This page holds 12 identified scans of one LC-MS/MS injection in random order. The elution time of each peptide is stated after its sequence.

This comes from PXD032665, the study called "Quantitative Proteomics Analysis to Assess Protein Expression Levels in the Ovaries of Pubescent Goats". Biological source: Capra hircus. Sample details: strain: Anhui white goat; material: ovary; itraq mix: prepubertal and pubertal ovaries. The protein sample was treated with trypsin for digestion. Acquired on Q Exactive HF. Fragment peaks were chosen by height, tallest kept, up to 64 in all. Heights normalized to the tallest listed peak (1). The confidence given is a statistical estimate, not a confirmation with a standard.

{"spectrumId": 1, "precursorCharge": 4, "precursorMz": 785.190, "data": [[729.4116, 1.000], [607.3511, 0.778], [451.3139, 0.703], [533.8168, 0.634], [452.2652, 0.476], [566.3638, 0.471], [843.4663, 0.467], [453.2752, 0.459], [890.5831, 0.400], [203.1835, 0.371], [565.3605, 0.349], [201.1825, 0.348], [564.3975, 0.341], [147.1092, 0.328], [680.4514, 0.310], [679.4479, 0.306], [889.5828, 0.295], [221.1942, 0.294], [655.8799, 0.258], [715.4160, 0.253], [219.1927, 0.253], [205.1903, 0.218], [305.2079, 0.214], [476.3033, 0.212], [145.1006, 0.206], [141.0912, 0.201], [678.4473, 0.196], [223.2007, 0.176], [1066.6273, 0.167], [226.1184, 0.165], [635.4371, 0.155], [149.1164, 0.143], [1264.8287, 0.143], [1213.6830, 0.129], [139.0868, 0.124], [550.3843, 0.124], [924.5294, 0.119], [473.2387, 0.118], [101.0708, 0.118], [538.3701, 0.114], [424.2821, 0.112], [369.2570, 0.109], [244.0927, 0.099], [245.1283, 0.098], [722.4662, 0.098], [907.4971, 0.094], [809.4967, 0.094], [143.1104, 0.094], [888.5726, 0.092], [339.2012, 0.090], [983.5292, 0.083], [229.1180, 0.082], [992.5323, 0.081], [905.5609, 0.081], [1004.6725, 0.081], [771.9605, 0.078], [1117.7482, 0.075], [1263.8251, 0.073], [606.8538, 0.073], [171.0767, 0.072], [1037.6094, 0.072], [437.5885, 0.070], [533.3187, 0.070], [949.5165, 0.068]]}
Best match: [iTRAQ8plex]-K[iTRAQ8plex]VDDFPFIDQTSVLDSSALK[iTRAQ8plex] [very high]
Annotated peaks:
- 451.31: y1
- 564.40: y2
- 635.44: y3
- 722.47: y4
- 809.50: y5
- 924.53: y6
- 1037.61: y7
- 369.26: b1^2+
- 476.30: b3^2+
- 1066.63: b4
- 533.82: b4^2+
- 607.35: b5^2+
- 655.88: b6^2+
- 729.41: b7^2+
- 843.47: b9^2+
- 907.50: b10^2+
- 992.53: b12-18^2+
- 473.24: int(PFID)
- 101.07: imm. Q
- 305.21: whole tag
RT: 53.7 min

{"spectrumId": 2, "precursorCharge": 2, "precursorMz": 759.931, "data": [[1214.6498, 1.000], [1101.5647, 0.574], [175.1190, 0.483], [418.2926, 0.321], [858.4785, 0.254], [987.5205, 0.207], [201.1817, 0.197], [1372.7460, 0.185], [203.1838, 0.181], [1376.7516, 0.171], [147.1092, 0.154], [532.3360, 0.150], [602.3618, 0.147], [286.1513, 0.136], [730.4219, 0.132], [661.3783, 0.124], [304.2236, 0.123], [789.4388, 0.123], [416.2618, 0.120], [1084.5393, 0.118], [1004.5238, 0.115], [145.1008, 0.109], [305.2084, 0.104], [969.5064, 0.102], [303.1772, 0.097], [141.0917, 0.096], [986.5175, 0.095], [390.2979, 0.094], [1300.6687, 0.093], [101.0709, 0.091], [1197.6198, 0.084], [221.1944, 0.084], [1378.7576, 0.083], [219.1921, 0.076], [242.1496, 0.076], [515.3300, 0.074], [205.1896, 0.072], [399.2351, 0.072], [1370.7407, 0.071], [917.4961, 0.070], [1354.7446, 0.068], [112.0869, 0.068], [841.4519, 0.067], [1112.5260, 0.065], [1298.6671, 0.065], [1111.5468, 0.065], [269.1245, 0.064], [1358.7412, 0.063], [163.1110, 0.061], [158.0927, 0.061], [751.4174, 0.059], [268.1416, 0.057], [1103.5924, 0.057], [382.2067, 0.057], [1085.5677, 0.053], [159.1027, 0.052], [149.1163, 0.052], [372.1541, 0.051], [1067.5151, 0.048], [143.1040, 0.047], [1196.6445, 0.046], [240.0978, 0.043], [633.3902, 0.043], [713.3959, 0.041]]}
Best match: [iTRAQ8plex]-LNEQQSVLQR [very high]
Annotated peaks:
- 175.12: y1
- 303.18: y2
- 416.26: y3
- 515.33: y4
- 602.36: y5
- 730.42: y6
- 858.48: y7
- 987.52: y8
- 1101.56: y9
- 418.29: b1
- 532.34: b2
- 661.38: b3
- 789.44: b4
- 917.50: b5
- 1004.52: b6
- 1103.59: b7
- 158.09: y1-17
- 286.15: y2-17
- 399.24: y3-17
- 713.40: y6-17
- 841.45: y7-17
- 969.51: y8-18
- 1084.54: y9-17
- 986.52: b6-18
- 390.30: a1
- 633.39: a3
- 751.42: parent-17^2+
- 242.15: int(LQ)
- 372.15: int(NEQ)
- 101.07: imm. Q
- 112.09: imm. R-17
RT: 31.9 min

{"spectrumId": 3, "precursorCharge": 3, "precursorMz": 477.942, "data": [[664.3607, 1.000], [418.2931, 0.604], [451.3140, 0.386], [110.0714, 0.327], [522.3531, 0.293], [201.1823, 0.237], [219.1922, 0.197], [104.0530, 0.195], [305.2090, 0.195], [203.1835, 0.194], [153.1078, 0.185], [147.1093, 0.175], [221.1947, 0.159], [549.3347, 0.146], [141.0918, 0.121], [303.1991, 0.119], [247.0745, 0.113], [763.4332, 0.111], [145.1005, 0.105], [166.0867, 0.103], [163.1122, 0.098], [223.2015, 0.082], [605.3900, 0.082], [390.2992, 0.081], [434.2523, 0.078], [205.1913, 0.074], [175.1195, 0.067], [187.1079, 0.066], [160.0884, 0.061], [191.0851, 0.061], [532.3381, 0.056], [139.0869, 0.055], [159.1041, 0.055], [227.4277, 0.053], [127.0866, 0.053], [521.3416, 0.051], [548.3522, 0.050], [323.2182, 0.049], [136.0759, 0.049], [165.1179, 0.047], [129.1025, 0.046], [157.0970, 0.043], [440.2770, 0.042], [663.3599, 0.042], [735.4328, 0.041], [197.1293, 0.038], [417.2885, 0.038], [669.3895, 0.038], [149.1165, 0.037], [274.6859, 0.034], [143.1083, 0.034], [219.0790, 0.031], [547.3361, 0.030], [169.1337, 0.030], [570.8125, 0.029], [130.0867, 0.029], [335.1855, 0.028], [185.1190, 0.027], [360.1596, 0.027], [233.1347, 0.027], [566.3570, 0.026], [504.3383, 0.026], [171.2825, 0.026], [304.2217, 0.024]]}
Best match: [iTRAQ8plex]-LMDVM[Oxidation]AK[iTRAQ8plex] [very high]
Annotated peaks:
- 451.31: y1
- 522.35: y2
- 669.39: y3
- 418.29: b1
- 549.33: b2
- 664.36: b3
- 763.43: b4
- 605.39: y3-64
- 390.30: a1
- 521.34: a2
- 735.43: a4
- 191.09: int(M[Oxidation]A-28)
- 219.08: int(M[Oxidation]A)
- 247.07: int(MD)
- 104.05: imm. M
- 305.21: whole tag
RT: 37.3 min

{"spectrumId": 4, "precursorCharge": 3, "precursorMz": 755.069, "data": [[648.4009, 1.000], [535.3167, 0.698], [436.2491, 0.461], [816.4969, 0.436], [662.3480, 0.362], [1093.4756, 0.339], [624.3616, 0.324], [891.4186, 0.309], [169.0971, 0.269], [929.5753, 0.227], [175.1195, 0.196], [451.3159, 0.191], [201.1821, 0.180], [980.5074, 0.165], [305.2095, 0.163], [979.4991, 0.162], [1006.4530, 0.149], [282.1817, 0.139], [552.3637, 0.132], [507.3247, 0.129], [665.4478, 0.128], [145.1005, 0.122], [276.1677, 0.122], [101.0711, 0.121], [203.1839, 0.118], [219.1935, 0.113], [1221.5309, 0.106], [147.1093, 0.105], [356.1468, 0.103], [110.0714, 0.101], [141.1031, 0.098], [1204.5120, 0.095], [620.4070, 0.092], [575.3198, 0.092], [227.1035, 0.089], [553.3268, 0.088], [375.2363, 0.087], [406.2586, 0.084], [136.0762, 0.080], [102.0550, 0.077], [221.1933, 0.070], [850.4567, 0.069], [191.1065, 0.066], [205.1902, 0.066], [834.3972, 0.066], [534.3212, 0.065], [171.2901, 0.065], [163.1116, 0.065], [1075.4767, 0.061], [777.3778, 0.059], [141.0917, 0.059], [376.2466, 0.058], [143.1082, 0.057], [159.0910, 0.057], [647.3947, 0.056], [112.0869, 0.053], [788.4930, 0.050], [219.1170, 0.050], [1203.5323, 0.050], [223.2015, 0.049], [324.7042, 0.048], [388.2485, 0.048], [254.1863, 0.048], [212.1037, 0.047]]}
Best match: [iTRAQ8plex]-MVIPALIQSDGGDSAEVTR [very high]
Annotated peaks:
- 175.12: y1
- 276.17: y2
- 375.24: y3
- 575.32: y5
- 662.35: y6
- 777.38: y7
- 834.40: y8
- 891.42: y9
- 1006.45: y10
- 1093.48: y11
- 1221.53: y12
- 436.25: b1
- 535.32: b2
- 648.40: b3
- 816.50: b5
- 929.58: b6
- 1075.48: y11-18
- 1203.53: y12-18
- 1204.51: y12-17
- 507.32: a2
- 620.41: a3
- 141.10: int(PA-28)
- 169.10: int(PA)
- 282.18: int(IPA)
- 101.07: imm. Q
- 102.06: imm. E
- 112.09: imm. R-17
RT: 51.8 min

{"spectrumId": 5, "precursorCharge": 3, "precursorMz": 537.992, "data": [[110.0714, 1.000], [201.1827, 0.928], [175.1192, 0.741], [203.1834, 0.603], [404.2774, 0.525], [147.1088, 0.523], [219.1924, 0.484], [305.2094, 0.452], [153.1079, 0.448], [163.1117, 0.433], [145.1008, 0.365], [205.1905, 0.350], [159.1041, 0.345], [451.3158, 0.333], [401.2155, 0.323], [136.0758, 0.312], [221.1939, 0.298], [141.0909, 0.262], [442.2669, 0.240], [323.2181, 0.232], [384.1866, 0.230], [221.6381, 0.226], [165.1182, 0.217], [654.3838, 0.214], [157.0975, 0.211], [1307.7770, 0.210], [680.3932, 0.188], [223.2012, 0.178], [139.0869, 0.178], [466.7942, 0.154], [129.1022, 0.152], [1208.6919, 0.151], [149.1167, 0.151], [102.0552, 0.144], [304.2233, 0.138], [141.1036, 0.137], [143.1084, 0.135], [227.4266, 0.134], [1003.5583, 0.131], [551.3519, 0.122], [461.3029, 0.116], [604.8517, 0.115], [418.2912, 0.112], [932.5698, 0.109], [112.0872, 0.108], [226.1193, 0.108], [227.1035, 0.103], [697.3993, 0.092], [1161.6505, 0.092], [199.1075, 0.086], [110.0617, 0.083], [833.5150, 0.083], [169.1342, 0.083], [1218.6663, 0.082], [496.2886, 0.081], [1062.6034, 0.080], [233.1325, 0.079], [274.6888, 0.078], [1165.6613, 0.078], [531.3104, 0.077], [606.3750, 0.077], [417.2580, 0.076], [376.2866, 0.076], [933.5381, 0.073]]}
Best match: [iTRAQ8plex]-VFEVK[iTRAQ8plex]PER [very high]
Annotated peaks:
- 175.12: y1
- 401.22: y3
- 833.52: y4
- 417.26: y4^2+
- 932.57: y5
- 466.79: y5^2+
- 531.31: y6^2+
- 1208.69: y7
- 604.85: y7^2+
- 404.28: b1
- 551.35: b2
- 680.39: b3
- 606.38: b5^2+
- 384.19: y3-17
- 376.29: a1
- 102.06: imm. E
- 112.09: imm. R-17
- 305.21: whole tag
RT: 34.0 min

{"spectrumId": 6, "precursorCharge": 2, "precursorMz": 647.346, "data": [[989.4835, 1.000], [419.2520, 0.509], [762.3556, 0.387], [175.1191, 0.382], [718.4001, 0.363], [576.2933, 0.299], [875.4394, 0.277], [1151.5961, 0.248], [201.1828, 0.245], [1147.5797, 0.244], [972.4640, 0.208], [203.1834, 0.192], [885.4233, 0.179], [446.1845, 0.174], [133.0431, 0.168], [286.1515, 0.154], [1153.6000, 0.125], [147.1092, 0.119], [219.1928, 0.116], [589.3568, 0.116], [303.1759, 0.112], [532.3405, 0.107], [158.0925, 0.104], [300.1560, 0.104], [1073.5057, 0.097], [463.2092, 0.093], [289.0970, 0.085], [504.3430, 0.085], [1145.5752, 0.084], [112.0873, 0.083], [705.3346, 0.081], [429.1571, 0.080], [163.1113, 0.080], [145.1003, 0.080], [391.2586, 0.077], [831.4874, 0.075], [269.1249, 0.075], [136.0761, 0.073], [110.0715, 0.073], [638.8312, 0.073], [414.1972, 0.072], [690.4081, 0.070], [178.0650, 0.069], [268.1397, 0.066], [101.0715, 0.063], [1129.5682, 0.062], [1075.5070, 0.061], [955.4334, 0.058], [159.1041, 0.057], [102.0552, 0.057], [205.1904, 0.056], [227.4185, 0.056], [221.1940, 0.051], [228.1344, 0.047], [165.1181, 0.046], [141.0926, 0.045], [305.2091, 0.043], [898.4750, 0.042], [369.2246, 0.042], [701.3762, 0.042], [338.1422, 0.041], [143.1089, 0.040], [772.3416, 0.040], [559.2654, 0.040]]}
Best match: [iTRAQ8plex]-NLGELC[Carbamidomethyl]QR [very high]
Annotated peaks:
- 175.12: y1
- 303.18: y2
- 463.21: y3
- 576.29: y4
- 705.33: y5
- 762.36: y6
- 875.44: y7
- 419.25: b1
- 532.34: b2
- 589.36: b3
- 718.40: b4
- 831.49: b5
- 158.09: y1-17
- 286.15: y2-17
- 446.18: y3-17
- 559.27: y4-17
- 701.38: b4-17
- 391.26: a1
- 504.34: a2
- 690.41: a4
- 638.83: parent-17^2+
- 289.10: int(C[Carbamidomethyl]Q)
- 300.16: int(LGE)
- 101.07: imm. Q
- 102.06: imm. E
- 112.09: imm. R-17
- 133.04: imm. C(cam)
RT: 31.1 min

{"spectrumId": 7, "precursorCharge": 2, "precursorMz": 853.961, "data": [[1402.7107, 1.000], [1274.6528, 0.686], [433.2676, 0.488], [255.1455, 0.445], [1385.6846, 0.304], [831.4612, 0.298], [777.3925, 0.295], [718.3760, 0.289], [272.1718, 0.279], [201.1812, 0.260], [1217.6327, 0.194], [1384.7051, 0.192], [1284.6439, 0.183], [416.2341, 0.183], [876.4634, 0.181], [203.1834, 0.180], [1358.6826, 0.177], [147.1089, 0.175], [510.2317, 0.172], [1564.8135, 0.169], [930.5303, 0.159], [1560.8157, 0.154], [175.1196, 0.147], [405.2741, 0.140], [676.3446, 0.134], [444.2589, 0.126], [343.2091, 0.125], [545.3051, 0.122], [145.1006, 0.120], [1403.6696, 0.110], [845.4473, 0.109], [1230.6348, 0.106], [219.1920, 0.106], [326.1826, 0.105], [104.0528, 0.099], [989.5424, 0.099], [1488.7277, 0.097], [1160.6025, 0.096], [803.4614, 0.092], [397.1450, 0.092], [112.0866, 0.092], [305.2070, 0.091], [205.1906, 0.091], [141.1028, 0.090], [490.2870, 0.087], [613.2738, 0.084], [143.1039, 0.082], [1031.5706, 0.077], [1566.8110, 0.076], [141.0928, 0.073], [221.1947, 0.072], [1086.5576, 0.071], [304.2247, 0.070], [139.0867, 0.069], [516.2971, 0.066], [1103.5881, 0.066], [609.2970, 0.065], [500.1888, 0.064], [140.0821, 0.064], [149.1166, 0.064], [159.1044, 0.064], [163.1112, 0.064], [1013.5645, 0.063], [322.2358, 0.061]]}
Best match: [iTRAQ8plex]-QGGGNLVTMTTAPR [very high]
Annotated peaks:
- 175.12: y1
- 272.17: y2
- 343.21: y3
- 444.26: y4
- 545.31: y5
- 676.34: y6
- 777.39: y7
- 876.46: y8
- 989.54: y9
- 1103.59: y10
- 1160.60: y11
- 1217.63: y12
- 1274.65: y13
- 433.27: b1
- 490.29: b2
- 718.38: b5
- 831.46: b6
- 930.53: b7
- 1031.57: b8
- 255.15: y2-17
- 326.18: y3-17
- 1086.56: y10-17
- 1013.56: b8-18
- 405.27: a1
- 845.45: parent-17^2+
- 104.05: imm. M
- 112.09: imm. R-17
RT: 34.7 min

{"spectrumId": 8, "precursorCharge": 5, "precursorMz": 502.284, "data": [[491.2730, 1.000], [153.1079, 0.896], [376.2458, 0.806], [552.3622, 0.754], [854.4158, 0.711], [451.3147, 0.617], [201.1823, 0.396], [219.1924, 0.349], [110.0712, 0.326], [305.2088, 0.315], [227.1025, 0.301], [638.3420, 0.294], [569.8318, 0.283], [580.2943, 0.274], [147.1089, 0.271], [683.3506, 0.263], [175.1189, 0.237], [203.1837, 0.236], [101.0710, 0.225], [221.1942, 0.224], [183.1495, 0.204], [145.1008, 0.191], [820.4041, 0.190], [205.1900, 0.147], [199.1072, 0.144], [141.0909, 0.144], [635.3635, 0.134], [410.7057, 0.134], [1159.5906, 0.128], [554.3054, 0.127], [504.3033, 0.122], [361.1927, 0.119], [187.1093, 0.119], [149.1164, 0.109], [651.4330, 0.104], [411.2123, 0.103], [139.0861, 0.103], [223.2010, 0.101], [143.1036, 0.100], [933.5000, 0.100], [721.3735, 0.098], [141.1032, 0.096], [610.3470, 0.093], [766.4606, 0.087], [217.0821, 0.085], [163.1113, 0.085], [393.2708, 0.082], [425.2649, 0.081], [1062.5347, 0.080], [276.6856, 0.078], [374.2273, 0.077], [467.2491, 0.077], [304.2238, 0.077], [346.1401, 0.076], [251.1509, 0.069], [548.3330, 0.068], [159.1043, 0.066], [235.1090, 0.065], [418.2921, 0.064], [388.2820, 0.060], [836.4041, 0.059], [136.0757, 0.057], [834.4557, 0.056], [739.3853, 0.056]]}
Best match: [iTRAQ8plex]-AQSK[iTRAQ8plex]DPLPELHEELHR [very high]
Annotated peaks:
- 175.12: y1
- 425.26: y3
- 554.31: y4
- 683.35: y5
- 820.40: y6
- 410.71: y6^2+
- 933.50: y7
- 467.25: y7^2+
- 1062.53: y8
- 1159.59: y9
- 580.29: y9^2+
- 376.25: b1
- 504.30: b2
- 569.83: b5^2+
- 635.36: int(SK[iTRAQ8plex]D)
- 101.07: imm. Q
- 110.07: imm. H
Further peaks fit a co-eluting peptide: [iTRAQ8plex]-ADFTDVTK[iTRAQ8plex], 3+, precursor 502.28. Ions: y1 451.31, b2 491.27, y2 552.36, b3 638.34, y3 651.43, y4 766.46, b5 854.42
RT: 34.4 min

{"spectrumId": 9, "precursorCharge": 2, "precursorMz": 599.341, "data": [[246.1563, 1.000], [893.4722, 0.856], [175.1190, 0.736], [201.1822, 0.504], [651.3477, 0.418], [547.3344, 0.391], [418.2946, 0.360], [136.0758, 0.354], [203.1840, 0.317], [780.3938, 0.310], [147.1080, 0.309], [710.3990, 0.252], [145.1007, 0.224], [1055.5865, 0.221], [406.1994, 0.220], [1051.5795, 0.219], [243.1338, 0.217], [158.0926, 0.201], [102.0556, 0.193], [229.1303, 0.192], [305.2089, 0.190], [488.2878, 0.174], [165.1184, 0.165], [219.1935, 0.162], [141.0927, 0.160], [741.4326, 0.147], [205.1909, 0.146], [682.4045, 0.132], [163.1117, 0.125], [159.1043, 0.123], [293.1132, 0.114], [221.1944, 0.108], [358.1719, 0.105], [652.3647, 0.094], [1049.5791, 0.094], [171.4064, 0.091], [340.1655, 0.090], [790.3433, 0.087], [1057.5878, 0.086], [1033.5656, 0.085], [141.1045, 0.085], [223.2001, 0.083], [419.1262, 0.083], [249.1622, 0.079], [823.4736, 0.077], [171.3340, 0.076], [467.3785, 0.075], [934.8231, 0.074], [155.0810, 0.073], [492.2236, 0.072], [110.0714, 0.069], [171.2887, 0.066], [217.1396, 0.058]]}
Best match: [iTRAQ8plex]-IEYIEAR [very high]
Annotated peaks:
- 175.12: y1
- 246.16: y2
- 488.29: y4
- 651.35: y5
- 780.39: y6
- 418.29: b1
- 547.33: b2
- 710.40: b3
- 823.47: b4
- 158.09: y1-17
- 229.13: y2-17
- 358.17: y3-17
- 682.40: a3
- 243.13: int(IE)
- 293.11: int(EY)
- 406.20: int(EYI)
- 102.06: imm. E
- 136.08: imm. Y
RT: 40.0 min

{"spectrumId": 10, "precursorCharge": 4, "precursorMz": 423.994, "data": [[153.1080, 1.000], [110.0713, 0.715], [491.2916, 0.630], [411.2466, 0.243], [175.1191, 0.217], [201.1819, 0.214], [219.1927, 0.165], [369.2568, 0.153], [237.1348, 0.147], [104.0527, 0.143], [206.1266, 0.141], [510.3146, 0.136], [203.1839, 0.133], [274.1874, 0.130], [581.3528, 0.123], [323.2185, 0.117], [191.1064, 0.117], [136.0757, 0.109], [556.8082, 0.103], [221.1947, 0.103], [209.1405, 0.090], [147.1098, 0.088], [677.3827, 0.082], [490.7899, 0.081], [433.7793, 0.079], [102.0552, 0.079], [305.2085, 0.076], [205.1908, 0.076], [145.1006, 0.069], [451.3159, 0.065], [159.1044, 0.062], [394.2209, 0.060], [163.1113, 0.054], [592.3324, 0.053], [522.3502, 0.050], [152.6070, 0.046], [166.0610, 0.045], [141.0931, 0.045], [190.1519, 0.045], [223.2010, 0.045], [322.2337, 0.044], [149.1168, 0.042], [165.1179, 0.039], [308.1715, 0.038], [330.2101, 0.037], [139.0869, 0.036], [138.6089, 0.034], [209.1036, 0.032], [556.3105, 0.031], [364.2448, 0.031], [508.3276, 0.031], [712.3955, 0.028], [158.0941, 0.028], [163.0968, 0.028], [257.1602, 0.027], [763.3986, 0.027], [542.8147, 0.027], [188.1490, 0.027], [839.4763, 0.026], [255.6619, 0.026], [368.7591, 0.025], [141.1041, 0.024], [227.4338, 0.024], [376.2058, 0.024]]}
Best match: [iTRAQ8plex]-K[iTRAQ8plex]EDMAVHVR [very high]
Annotated peaks:
- 175.12: y1
- 274.19: y2
- 411.25: y3
- 206.13: y3^2+
- 510.31: y4
- 255.66: y4^2+
- 581.35: y5
- 712.40: y6
- 369.26: b1^2+
- 433.78: b2^2+
- 491.29: b3^2+
- 556.81: b4^2+
- 592.33: b5^2+
- 158.09: y1-17
- 257.16: y2-17
- 394.22: y3-17
- 209.14: int(VH-28)
- 237.13: int(VH)
- 308.17: int(AVH)
- 102.06: imm. E
- 104.05: imm. M
- 110.07: imm. H
RT: 25.6 min

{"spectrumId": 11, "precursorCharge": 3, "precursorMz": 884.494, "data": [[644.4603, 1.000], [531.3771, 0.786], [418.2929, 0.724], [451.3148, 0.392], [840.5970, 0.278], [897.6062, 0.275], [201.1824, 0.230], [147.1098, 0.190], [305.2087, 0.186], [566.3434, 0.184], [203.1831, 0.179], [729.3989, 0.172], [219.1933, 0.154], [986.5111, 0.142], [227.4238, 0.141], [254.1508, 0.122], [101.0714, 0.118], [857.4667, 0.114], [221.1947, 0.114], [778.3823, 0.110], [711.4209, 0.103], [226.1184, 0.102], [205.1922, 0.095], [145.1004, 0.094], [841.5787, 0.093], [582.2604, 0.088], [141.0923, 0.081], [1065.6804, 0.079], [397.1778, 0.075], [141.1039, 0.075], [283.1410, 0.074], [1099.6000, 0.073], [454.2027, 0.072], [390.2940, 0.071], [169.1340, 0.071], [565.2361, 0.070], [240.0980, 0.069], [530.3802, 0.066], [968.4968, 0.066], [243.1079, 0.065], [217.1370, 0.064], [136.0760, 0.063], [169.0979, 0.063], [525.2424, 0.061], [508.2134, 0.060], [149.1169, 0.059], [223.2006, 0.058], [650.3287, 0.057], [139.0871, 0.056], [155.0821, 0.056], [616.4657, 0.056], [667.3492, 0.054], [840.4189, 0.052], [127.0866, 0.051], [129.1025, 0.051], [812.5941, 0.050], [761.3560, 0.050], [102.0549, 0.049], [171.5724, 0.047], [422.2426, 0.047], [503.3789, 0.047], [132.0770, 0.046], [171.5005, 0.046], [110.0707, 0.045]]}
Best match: [iTRAQ8plex]-LILPVGPAGGNQMLEQYDK[iTRAQ8plex] [very high]
Annotated peaks:
- 451.31: y1
- 566.34: y2
- 729.40: y3
- 857.47: y4
- 986.51: y5
- 1099.60: y6
- 418.29: b1
- 531.38: b2
- 644.46: b3
- 840.60: b5
- 897.61: b6
- 1065.68: b8
- 968.50: y5-18
- 390.29: a1
- 503.38: a2
- 616.47: a3
- 127.09: int(GP-28)
- 155.08: int(GP)
- 169.10: int(PA)
- 226.12: int(GPA)
- 243.11: int(NQ)
- 254.15: int(PVG)
- 283.14: int(GPAG)
- 397.18: int(PAGGN)
- 525.24: int(PAGGNQ)
- 101.07: imm. Q
- 102.05: imm. E
- 136.08: imm. Y
- 305.21: whole tag
RT: 53.5 min

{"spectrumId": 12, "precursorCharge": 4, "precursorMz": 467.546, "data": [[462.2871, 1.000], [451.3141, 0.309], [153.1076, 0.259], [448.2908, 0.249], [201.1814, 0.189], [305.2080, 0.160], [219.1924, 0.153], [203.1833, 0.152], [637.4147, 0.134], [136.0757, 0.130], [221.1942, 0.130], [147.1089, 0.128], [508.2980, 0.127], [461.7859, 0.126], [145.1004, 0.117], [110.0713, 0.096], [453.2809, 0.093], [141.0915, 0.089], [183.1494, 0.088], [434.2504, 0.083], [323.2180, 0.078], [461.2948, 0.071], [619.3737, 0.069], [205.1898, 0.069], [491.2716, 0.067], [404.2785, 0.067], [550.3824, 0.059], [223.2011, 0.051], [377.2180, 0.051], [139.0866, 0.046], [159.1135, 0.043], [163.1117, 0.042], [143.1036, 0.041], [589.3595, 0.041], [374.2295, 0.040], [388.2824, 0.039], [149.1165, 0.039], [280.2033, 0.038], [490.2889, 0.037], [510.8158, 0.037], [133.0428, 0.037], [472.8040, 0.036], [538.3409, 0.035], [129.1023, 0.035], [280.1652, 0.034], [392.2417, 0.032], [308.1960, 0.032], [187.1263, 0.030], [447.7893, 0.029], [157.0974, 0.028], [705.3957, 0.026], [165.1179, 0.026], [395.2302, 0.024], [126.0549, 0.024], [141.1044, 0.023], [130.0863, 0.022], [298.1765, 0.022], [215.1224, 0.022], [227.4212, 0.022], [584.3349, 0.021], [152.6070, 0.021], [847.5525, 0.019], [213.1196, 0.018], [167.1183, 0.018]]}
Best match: [iTRAQ8plex]-EGK[iTRAQ8plex]PPISVK[iTRAQ8plex] [very high]
Annotated peaks:
- 451.31: y1
- 550.38: y2
- 637.41: y3
- 847.55: y5
- 472.80: y6^2+
- 434.25: b1
- 491.27: b2
- 462.29: b3^2+
- 510.82: b4^2+
- 453.28: b3-18^2+
- 280.17: int(PIS-18)
- 298.18: int(PIS)
- 308.20: int(PPI)
- 305.21: whole tag
RT: 30.7 min